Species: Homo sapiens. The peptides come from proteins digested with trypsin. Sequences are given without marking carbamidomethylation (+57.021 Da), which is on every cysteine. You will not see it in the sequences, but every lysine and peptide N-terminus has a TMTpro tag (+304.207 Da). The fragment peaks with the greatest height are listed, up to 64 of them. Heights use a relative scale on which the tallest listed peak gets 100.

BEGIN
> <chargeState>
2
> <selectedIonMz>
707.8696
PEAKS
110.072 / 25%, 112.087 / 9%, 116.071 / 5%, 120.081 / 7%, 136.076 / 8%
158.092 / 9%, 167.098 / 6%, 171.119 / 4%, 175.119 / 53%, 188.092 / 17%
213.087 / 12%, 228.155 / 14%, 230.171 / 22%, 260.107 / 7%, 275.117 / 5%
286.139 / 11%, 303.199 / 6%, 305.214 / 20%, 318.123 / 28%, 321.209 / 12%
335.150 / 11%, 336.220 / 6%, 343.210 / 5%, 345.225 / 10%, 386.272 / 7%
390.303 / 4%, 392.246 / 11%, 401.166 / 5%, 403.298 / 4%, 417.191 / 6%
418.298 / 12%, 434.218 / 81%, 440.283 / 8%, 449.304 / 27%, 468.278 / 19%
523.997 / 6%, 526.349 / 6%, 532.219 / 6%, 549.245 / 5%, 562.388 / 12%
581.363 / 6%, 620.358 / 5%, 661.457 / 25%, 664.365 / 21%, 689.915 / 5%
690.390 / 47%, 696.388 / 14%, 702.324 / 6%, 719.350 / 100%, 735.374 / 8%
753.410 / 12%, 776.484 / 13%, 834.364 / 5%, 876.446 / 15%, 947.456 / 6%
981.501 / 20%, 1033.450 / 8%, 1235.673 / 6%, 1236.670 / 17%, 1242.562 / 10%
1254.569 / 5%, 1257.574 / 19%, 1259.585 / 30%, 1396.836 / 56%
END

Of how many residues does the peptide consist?
The peptide has 9 residues.

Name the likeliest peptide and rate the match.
{"YLDGLDVCR": 0.99}

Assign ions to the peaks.
immonium R-NH3 = 112.087, immonium Y = 136.076, y1-NH3 = 158.092, y1 = 175.119, int(LDG) = 286.139, whole tag = 305.214, y2-NH3 = 318.123, y2 = 335.150, int(DGLD) = 401.166, y3-NH3 = 417.191, y3 = 434.218, a1 = 440.283, b1 = 468.278, y4-NH3 = 532.219, y4 = 549.245, b2 = 581.363, b3 = 696.388, y6-NH3 = 702.324, y6 = 719.350, b4 = 753.410, y8 = 947.456

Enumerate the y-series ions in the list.
y1, y2, y3, y4, y6 and y8.

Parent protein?
Vitamin K-dependent gamma-carboxylase (GGCX, P38435), residues 92 to 100.

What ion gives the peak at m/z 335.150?
The ion observed at m/z 335.150 is y2. It represents the last 2 residues (CR), charge 1+.